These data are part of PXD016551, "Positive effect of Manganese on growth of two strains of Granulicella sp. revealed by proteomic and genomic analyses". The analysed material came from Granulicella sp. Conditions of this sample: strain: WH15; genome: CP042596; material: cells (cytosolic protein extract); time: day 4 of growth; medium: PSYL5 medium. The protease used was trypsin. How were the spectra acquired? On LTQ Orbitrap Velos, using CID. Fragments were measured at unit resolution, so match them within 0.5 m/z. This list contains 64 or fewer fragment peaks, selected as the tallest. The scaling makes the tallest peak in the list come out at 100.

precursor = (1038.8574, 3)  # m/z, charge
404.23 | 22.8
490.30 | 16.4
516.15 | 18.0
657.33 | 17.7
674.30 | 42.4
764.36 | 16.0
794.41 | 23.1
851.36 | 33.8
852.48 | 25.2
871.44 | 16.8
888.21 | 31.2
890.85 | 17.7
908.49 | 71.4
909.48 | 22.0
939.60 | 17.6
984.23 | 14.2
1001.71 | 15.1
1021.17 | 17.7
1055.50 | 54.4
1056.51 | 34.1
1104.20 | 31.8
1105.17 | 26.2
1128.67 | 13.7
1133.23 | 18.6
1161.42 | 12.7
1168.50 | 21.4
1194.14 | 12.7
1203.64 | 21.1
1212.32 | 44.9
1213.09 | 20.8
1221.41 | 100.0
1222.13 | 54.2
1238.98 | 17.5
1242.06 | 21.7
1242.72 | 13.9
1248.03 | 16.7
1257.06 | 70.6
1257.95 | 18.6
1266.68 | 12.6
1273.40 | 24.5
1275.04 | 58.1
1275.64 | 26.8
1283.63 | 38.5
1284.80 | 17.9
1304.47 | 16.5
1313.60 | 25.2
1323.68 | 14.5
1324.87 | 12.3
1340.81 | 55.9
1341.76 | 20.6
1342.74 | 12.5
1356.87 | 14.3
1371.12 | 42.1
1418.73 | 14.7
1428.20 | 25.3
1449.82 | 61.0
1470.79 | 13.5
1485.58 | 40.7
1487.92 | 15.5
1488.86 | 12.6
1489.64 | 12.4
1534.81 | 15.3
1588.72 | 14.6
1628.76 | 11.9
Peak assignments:
  404.23 y4
  794.41 y7 +NLY
  851.36 y8 +G
  908.49 y9 +G
  1055.50 y10 +F
  1168.50 y11 +I
  1283.63 y12 +D
  764.36 y14(2+) +GW
  888.21 y16(2+) +FT
  657.33 b6
  1128.67 b10
  1340.81 b12 +IV
  1487.92 b13 +F
  1588.72 b14 +T
  1104.20 b19(2+)
  1161.42 b21(2+) +GG
  1275.04 b23(2+) +NL
  1323.68 b12-17
  1470.79 b13-17
  909.48 y9 M+1
  1056.51 y10 M+1
  1284.80 y12 M+1
  1324.87 b12-17 M+1
  1341.76 b12 M+1
  1488.86 b13 M+1
Proposed peptides:
1) EFVPIADLND(me)IVFTGWDIFGGNLYDAAK (very low)
2) EFVPIAD(me)LNDIVFTGWDIFGGNLYDAAK (very low)
3) E(me)FVPIADLNDIVFTGWDIFGGNLYDAAK (very low)
Precursor neutral mass: 3113.550 Da